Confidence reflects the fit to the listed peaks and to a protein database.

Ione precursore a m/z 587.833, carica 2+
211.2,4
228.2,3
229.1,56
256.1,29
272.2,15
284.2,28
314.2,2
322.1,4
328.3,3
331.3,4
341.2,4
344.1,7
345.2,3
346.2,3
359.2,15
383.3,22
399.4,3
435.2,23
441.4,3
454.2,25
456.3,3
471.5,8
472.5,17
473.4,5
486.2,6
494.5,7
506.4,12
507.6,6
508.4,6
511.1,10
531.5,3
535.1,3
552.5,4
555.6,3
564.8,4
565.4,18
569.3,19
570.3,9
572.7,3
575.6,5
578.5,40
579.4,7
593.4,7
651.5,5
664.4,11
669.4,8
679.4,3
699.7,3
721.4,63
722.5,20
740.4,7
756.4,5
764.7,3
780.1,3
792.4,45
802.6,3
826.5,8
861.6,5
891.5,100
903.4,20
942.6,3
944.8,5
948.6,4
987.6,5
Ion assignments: 272.2 -> y(2) +PR, 435.2 -> y(3) +Y, 506.4 -> y(4) +A, 593.4 -> y(5) +S, 664.4 -> y(6) +A, 721.4 -> y(7) +G, 792.4 -> y(8) +A, 891.5 -> y(9) +V, 284.2 -> b(2) +[Carbamidomethyl]-LI, 383.3 -> b(3) +V, 454.2 -> b(4) +A, 669.4 -> b(7) +GAS, 740.4 -> b(8) +A, 903.4 -> b(9) +Y, 987.6 -> y(10)-NH3, 256.1 -> a(2), 578.5 -> prec-H2O 2+, 722.5 -> y(7) isotope
What it could be:
  [Carbamidomethyl]-LIVAGASAYPR | tentative, 60%
  something unlisted | tentative, 40%
Precursor neutral mass: 1173.651 Da

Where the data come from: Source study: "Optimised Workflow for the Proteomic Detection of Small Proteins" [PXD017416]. Sample: Bacillus subtilis subsp. subtilis str. 168. The sample: strain: 168 trp+; material: cells; extract: trypsin digest; method: LTQ Orbitrap Elite, CID. Digestion was done with trypsin. Method used for fragmentation: CID. MS2 resolution: low (0.5 m/z tolerance).